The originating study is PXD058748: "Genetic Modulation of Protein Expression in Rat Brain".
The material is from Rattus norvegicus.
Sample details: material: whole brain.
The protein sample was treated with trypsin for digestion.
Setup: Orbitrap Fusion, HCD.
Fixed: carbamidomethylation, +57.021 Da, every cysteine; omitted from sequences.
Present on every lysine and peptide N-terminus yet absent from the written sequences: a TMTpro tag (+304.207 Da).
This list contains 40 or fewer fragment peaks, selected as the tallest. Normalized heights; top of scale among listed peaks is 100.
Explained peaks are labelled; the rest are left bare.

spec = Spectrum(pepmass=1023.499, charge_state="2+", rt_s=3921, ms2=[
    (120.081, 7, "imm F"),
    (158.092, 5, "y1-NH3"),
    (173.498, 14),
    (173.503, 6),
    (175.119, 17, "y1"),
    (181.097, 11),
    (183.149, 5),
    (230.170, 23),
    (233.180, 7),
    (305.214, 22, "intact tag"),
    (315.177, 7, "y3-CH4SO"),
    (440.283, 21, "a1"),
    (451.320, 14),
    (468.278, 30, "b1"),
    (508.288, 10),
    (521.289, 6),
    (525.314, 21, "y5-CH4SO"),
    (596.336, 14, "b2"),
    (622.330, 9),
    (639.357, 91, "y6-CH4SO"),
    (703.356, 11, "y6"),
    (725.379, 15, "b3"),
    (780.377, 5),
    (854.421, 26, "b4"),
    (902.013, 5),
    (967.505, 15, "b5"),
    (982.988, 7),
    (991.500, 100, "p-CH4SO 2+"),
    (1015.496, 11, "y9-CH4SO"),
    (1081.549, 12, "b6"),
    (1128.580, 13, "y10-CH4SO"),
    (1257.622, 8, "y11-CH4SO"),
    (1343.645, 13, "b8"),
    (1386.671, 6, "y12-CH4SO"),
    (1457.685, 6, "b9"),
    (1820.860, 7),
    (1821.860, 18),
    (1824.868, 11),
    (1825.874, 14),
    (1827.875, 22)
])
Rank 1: YQEELNFDNPLGM(ox)R
Assignment confidence: secure, 99%
Alternatives: -
Modified residues: oxidation on M13 | Calculated monoisotopic mass: 2044.9849 Da | Share of listed intensity explained: 71% | Cleavages seen: 9 of 13 | Protein match: Ubiquitin carboxyl-terminal hydrolase 15 (Usp15, Q9R085) | Taxon: Rattus norvegicus | Observed mass: 2044.983 Da | Order not shown by the fragments: F7-D8, P10-M13